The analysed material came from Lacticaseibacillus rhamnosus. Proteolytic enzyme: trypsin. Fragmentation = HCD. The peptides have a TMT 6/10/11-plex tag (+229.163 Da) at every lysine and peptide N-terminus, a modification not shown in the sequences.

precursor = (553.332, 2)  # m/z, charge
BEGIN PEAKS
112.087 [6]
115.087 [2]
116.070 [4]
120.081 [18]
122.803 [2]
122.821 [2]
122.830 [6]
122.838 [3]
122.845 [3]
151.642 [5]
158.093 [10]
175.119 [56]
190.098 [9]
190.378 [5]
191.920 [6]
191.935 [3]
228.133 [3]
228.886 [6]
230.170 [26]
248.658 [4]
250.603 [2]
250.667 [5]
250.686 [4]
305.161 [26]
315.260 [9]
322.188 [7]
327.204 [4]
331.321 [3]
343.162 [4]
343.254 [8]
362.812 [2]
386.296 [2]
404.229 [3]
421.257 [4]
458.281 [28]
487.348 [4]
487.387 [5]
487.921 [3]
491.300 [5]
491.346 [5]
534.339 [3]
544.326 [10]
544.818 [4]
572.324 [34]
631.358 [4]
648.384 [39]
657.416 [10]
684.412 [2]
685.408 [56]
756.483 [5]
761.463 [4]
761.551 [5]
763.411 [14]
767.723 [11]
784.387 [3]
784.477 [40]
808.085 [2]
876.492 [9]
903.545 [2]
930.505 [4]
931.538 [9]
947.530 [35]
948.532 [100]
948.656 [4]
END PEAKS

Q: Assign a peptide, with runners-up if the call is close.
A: LDNLVFR
Match probability: 0.99

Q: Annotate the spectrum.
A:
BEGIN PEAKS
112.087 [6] imm R-NH3
115.087 [2] ?
116.070 [4] ?
120.081 [18] imm F
122.803 [2] ?
122.821 [2] ?
122.830 [6] ?
122.838 [3] ?
122.845 [3] ?
151.642 [5] ?
158.093 [10] y1-NH3
175.119 [56] y1
190.098 [9] ?
190.378 [5] ?
191.920 [6] ?
191.935 [3] ?
228.133 [3] internal NL
228.886 [6] ?
230.170 [26] whole tag
248.658 [4] ?
250.603 [2] ?
250.667 [5] ?
250.686 [4] ?
305.161 [26] y2-NH3
315.260 [9] a1
322.188 [7] y2
327.204 [4] internal NLV
331.321 [3] ?
343.162 [4] internal DNL
343.254 [8] b1
362.812 [2] ?
386.296 [2] ?
404.229 [3] y3-NH3
421.257 [4] y3
458.281 [28] b2
487.348 [4] ?
487.387 [5] ?
487.921 [3] ?
491.300 [5] ?
491.346 [5] ?
534.339 [3] y4
544.326 [10] precursor-H2O 2+
544.818 [4] precursor-NH3 2+
572.324 [34] b3
631.358 [4] y5-NH3
648.384 [39] y5
657.416 [10] a4
684.412 [2] ?
685.408 [56] b4
756.483 [5] a5
761.463 [4] ?
761.551 [5] ?
763.411 [14] y6
767.723 [11] ?
784.387 [3] ?
784.477 [40] b5
808.085 [2] ?
876.492 [9] ?
903.545 [2] a6
930.505 [4] ?
931.538 [9] b6
947.530 [35] ?
948.532 [100] ?
948.656 [4] ?
END PEAKS

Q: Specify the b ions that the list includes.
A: b1, b2, b3, b4, b5 and b6.

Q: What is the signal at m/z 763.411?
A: m/z 763.411 = y6; the last 6 residues (DNLVFR), charge 1+.